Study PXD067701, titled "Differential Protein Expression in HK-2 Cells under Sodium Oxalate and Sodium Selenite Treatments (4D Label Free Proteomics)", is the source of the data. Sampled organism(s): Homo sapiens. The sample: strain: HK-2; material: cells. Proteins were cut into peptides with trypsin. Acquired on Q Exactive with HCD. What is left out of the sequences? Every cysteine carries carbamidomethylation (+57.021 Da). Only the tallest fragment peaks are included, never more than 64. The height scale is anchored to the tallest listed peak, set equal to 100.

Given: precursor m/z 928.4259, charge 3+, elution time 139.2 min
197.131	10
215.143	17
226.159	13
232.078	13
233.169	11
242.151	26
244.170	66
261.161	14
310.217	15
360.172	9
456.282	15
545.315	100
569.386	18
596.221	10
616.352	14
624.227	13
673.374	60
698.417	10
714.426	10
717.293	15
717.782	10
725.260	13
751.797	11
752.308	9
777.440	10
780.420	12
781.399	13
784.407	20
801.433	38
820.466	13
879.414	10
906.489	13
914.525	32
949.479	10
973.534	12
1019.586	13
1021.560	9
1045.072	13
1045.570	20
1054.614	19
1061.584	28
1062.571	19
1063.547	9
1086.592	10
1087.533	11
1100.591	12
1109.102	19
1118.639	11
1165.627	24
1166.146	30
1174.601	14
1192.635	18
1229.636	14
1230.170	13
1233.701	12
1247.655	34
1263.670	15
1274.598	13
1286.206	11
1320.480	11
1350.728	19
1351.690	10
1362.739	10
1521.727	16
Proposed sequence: ACDGGYTSSCFNLSAMFLQGAPGFPK
Probability correct: 90%
Lower-ranked matches: none close
Calculated mass: 2782.2189 Da; Mass error: +13.3 ppm; Bond coverage: 12 of 25; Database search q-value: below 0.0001; Source protein: Cytochrome c oxidase assembly factor 7 (COA7, Q96BR5); Position in protein: 141-166; Residues whose order the peaks leave open: A1-C2, D3-T7, S8-N12, L13-S14, P22-F24, P25-K26
Peak labels:
545.315 → y_5
244.170 → y_2
673.374 → y_7
801.433 → y_8
914.525 → y_9
1061.584 → y_10
784.407 → y_8-NH3
1192.635 → y_11
1263.670 → y_12
616.352 → y_6
725.260 → b_7
226.159 → y_2-H2O
232.078 → b_2
780.420 → y_15-H2O^2+
1320.480 → b_12